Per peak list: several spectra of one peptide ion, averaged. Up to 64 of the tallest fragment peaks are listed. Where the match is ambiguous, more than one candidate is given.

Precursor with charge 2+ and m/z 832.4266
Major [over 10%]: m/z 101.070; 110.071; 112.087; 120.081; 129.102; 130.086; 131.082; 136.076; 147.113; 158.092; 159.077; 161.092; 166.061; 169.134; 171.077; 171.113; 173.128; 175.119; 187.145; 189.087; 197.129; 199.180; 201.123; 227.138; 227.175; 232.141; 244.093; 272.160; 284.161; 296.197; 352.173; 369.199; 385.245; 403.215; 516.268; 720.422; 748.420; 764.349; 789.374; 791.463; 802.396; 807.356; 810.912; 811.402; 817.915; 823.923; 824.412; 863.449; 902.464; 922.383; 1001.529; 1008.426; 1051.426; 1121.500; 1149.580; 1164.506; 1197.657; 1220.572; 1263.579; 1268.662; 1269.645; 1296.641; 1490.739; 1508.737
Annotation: 147.11 is y1 | 189.09 is b2 | 403.22 is b4 | 129.10 is y1-H2O | 130.09 is y1-NH3 | 1001.53 is y9-CH4SO | 171.08 is b2-H2O | 284.16 is b3-H2O | 161.09 is a2 | 823.92 is p-NH3++ | 824.41 is p-NH3++ isotope
Hits: {"STLTPVVISN[Deamidated]M[Oxidation]DEIK": "60%"}

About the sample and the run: This sample is of Escherichia coli origin. Fragmentation type: HCD.